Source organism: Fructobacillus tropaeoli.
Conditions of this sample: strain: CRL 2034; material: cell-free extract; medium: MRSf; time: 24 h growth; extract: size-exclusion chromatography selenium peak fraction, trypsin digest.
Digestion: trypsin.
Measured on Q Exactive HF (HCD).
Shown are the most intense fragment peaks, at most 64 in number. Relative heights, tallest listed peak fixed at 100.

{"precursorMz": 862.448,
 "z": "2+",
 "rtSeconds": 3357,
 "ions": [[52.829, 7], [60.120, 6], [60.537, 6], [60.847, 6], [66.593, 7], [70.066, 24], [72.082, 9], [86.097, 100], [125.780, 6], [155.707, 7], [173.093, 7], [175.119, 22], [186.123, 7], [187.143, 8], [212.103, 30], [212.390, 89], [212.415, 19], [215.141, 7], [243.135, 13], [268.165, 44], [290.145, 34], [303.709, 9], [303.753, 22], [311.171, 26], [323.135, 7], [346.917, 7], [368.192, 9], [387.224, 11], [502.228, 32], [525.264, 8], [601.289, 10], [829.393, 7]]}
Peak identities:
70.066: imm(P)
72.082: imm(V)
86.097: imm(L/I)
173.093: b2
175.119: y1
187.143: int TI-CO
212.103: int PN
215.141: int TI
243.135: int IE
268.165: b3-H2O
290.145: y2
311.171: int PNV
368.192: int PNVG
502.228: y4
601.289: y5
829.393: y7
Possible peptides:
  ATIEPNVGIVEVPDDR: 0.85
PTMs: none
Elemental formula: C74H122N20O27
Calculated mass: 1722.8788 Da
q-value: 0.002
Protein match: Ribosome-binding ATPase YchF (ychF, A0A3F3H1Q0)
Location: 35-50
Organism: Fructobacillus tropaeoli
Precursor neutral mass: 1722.881 Da
Order not fixed by the main ion series: A1-T2, I3-I9, V10-E11, P13-D14